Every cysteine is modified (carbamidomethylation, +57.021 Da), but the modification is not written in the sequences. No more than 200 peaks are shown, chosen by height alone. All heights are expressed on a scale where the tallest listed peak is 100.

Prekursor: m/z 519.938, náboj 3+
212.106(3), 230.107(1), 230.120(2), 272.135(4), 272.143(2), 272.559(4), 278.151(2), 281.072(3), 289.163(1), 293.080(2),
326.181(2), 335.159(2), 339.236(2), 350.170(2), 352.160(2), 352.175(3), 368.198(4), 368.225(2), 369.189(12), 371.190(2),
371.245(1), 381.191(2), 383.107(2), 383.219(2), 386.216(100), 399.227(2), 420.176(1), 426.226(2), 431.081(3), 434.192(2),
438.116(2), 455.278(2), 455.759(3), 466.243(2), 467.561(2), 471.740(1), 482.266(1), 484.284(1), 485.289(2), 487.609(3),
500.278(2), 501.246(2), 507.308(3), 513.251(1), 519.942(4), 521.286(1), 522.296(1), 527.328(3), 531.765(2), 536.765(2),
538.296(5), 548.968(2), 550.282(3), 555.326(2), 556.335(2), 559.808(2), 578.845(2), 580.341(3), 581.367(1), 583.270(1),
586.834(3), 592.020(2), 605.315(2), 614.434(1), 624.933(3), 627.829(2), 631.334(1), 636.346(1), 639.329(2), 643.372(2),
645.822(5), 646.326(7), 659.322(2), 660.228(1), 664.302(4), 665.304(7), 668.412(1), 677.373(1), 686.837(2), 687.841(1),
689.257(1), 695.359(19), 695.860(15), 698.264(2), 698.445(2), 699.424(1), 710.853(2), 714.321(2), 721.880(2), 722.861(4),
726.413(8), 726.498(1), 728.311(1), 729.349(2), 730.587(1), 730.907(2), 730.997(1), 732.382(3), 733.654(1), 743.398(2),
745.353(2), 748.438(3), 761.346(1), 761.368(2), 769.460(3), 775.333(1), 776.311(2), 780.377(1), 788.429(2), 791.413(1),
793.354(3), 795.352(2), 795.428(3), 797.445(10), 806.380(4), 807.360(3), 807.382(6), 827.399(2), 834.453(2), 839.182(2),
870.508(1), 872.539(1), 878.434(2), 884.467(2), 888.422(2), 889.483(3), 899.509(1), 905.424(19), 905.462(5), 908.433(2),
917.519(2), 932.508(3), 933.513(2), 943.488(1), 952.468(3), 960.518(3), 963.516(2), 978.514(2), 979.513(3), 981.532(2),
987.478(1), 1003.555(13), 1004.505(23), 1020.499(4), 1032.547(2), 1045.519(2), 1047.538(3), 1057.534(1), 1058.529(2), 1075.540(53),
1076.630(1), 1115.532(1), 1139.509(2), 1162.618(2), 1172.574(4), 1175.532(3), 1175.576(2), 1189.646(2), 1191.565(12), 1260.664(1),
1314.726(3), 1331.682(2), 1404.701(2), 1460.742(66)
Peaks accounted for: y3 (386.216), y12 (1460.742), y11^2 (695.359), y11^2 iso1 (695.860), y9 (1191.565), y3-NH3 (369.189), y10^2 iso1 (646.326), y10^2 (645.822), y2-NH3 (272.135), y5 (664.302), b10 (1172.574), y6 (793.354), b7-NH3 (748.438), y8^2 (531.765), y4 (501.246), y6-NH3 (776.311), y11-NH3^2 (686.837), y8-NH3 (1045.519), y7-H2O (888.422), y12-H2O^2 (721.880), y2 (289.163), y6-H2O (775.333), internal VVER (484.284)
Putative peptide: PAVVERLEYDPNR - 99%
Modifications: none
Elemental formula: C68H108N20O22
Theoretical neutral mass: 1556.7947 Da
Intensity explained: 40%
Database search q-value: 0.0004
Source protein: Large ribosomal subunit protein uL2 (rplB, P60424)
Protein's organism: Escherichia coli
Precursor neutral mass: 1556.792 Da
Termini: one end was not made by the enzyme

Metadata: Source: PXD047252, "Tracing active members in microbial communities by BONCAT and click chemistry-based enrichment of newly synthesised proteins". Organisms in this study: Saccharomyces cerevisiae and Escherichia coli str. K-12 substr. W3110. The study develops a workflow to enrich newly synthesised proteins labelled by BONCAT (azidohomoalanine) using click chemistry and streptavidin affinity capture for metaproteomics. It was tested on a mixture of AHA-labelled E. coli shifted from glucose to lactose and unlabelled yeast. It was then applied to a laboratory biogas reactor community shifted from glucose to ethanol. Recorded for this sample: extract: newly synthesised protein eluate (amino acid-blocked streptavidin beads). Digestion of the proteins employed trypsin. The instrument was Bruker Daltonics timsTOF series.